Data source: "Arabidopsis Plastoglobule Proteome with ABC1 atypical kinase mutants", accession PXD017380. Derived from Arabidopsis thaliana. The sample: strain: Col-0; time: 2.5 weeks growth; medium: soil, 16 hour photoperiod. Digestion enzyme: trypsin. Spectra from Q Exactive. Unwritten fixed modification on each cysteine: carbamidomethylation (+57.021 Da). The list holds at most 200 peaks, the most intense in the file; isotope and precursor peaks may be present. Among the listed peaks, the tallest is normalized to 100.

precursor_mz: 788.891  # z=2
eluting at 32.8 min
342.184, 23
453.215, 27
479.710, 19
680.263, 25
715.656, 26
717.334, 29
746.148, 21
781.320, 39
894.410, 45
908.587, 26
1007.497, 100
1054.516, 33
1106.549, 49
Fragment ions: 453.215 -> b4-H2O | 680.263 -> y6 | 781.320 -> y7 | 894.410 -> y8 | 1007.497 -> y9 | 1106.549 -> y10
Leading candidate: ENVQVLLTDSSDEK, 90%
Modified residues: none
Chemical formula: C65H109N17O28
Calculated mass: 1575.7628 Da
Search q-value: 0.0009
Measured neutral mass: 1575.767 Da